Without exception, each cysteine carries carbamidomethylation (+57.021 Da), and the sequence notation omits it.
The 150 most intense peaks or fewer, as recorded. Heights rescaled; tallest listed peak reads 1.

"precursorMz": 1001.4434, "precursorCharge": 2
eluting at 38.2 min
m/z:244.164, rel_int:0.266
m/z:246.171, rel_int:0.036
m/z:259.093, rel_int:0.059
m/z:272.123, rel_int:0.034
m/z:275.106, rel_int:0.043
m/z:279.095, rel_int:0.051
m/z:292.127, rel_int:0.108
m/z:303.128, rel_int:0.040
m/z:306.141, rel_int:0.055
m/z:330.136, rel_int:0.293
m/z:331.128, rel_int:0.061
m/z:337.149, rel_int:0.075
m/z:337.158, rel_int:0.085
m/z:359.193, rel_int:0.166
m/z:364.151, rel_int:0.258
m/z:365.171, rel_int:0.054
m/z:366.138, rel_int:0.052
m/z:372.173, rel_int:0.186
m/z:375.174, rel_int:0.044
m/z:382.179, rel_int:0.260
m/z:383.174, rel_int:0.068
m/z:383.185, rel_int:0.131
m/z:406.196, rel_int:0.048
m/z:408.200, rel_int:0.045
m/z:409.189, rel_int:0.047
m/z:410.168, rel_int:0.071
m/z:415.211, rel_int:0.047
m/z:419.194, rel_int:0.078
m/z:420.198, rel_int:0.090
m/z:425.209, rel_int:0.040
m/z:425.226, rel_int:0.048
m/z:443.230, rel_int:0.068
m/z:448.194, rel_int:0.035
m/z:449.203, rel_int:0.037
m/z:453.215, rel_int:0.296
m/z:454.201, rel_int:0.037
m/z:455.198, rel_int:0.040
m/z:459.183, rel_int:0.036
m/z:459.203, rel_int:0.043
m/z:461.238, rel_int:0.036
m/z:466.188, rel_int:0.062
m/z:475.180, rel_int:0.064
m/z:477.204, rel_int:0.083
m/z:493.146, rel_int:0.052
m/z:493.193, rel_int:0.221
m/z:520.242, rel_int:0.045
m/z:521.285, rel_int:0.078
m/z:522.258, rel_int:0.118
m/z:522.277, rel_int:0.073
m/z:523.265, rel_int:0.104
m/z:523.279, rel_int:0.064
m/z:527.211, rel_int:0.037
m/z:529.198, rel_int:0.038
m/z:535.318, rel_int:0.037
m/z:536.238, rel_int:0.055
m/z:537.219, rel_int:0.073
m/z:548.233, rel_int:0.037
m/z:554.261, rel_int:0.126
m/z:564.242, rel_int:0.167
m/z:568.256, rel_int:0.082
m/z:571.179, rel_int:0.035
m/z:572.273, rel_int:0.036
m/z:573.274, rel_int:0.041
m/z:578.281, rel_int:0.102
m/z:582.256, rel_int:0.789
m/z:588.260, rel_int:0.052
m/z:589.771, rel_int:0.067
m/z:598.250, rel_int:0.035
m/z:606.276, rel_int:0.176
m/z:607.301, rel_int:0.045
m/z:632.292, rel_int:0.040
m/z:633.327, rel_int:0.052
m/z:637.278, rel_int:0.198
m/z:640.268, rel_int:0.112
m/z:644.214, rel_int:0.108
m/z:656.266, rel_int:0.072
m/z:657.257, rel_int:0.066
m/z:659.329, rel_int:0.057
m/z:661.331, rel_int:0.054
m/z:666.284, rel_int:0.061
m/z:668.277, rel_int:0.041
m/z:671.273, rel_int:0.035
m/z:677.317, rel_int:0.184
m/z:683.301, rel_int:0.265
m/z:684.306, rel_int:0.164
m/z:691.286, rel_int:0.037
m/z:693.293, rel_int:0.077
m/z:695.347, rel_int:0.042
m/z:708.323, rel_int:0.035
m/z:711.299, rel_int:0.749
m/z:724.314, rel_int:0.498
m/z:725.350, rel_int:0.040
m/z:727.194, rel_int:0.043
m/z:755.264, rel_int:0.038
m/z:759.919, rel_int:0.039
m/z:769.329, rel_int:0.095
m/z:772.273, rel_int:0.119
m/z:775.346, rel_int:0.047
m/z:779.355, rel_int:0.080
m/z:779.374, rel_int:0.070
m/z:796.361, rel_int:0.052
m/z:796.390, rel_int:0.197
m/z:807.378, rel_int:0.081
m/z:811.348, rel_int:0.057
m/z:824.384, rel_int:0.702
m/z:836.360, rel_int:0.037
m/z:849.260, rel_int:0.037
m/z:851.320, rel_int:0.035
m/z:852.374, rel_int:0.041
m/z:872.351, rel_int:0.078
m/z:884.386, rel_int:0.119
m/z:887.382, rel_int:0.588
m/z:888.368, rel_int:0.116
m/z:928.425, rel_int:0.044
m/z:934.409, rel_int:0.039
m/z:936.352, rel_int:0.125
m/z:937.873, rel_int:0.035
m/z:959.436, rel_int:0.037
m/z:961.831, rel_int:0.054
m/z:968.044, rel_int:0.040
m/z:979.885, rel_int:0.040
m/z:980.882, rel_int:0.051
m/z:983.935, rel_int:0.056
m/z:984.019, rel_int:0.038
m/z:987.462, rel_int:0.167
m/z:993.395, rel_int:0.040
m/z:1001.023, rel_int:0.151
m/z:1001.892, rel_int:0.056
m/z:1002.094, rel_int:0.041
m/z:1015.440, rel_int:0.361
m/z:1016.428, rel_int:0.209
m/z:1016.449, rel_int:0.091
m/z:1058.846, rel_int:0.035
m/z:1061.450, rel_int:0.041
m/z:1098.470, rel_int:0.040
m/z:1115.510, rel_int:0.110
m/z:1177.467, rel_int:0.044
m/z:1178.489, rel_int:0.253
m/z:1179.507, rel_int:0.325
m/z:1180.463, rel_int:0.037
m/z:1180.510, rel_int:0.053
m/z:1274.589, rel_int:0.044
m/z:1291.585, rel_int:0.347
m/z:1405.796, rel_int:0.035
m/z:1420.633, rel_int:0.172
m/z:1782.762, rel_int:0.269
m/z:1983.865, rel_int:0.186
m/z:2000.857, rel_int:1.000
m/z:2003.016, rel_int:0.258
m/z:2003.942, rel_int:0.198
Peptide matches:
- FAYAEEIYQYSDYDPK, 99%
Formula: C94H124N18O31; Precursor mass error: +2.1 ppm; Explained intensity: 47%; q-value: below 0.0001; From protein: Glycosyl hydrolase (CCNA_02102, A0A0H3C8Z0); Species: Caulobacter vibrioides; Precursor neutral mass: 2000.872 Da; Order taken from the database: F1-Y3, P15-K16
Peak annotations: y(2) = 244.164; int(EE) = 259.093; int(YQ) = 292.127; y(3) = 359.193; int(YAE) = 364.151; b(3) = 382.179; b(3) 13C = 383.185; int(EIY) = 406.196; b(4) = 453.215; int(YAEE) = 493.193; y(4) = 522.258; int(YSDY) = 529.198; a(5) = 554.261; b(5)-H2O = 564.242; b(5) = 582.256; y(5) = 637.278; a(6) = 683.301; a(6) 13C = 684.306; b(6)-H2O = 693.293; b(6) = 711.299; y(6) = 724.314; y(12)(2+) = 775.346; a(7) = 796.390; b(7) = 824.384; y(7) = 887.382; b(8) = 987.462; y(8) = 1015.440; y(8) 13C = 1016.449; b(9)-NH3 = 1098.470; b(9) = 1115.510; y(9) = 1178.489; y(10) = 1291.585; y(11) = 1420.633

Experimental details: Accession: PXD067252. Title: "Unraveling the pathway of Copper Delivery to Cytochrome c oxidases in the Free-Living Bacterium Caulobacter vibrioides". Species of origin: Caulobacter vibrioides NA1000. Experimental condition: strain: NA1000; material: whole cells. Proteins were proteolysed with trypsin. MS/MS acquired on timsTOF Pro.